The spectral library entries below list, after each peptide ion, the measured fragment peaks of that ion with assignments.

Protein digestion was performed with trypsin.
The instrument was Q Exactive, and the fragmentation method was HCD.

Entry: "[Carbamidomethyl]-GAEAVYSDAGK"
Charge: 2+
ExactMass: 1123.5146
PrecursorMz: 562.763
moz: [158.092, 288.154, 186.087, 640.290, 939.437, 810.394, 386.166, 739.358, 315.128, 477.228, 87.056, 120.081, 275.170, 175.118, 276.133, 199.107, 201.086, 129.102, 341.144, 102.055, 136.075, 921.427, 204.133, 270.144, 165.101, 270.108, 390.196, 86.097, 141.065, 84.081, 259.107, 553.752, 147.112, 464.258, 113.071, 555.260, 173.091, 191.102, 272.122, 84.045, 110.071, 237.133, 347.143, 171.112, 554.265, 630.342, 485.234, 366.129, 1010.466, 287.135, 241.997, 104.383, 186.122, 300.154, 101.071, 130.086, 622.281, 544.283, 90.044, 143.117, 96.775, 447.050, 361.039, 866.429]
intensity: [100.0, 74.9, 59.2, 43.5, 42.1, 35.4, 25.3, 24.4, 24.3, 17.0, 14.4, 13.9, 13.5, 13.3, 13.2, 10.7, 8.6, 8.1, 7.6, 7.6, 7.1, 7.1, 7.0, 6.4, 6.3, 6.3, 6.1, 6.1, 6.0, 5.9, 5.0, 4.8, 4.8, 4.2, 3.6, 3.5, 3.4, 3.4, 3.3, 3.2, 3.0, 2.8, 2.8, 2.7, 2.6, 2.6, 2.5, 2.4, 2.3, 2.3, 2.1, 2.0, 2.0, 2.0, 1.9, 1.9, 1.9, 1.8, 1.8, 1.8, 1.7, 1.7, 1.6, 1.6]
label: ["a2", null, "b2", "y6", "y9", "y8", "b4", "y7", "b3", "y5", "a1", null, "y3", null, null, null, "int AE", "y1-18", null, "immonium E", "immonium Y", "y9-18", "y2", null, null, null, "y4", null, null, "immonium K-17", null, "precursor-18^2+", "y1", null, null, null, "int AE-28", null, "int AEA", "immonium E-18", null, null, null, "int AV", null, null, "b5", "int YSD", "y10", "a3", null, null, "y2-18", "int EAV", null, "y1-17", "y6-18", null, null, "int AV-28", null, null, null, null]
How sure: 85%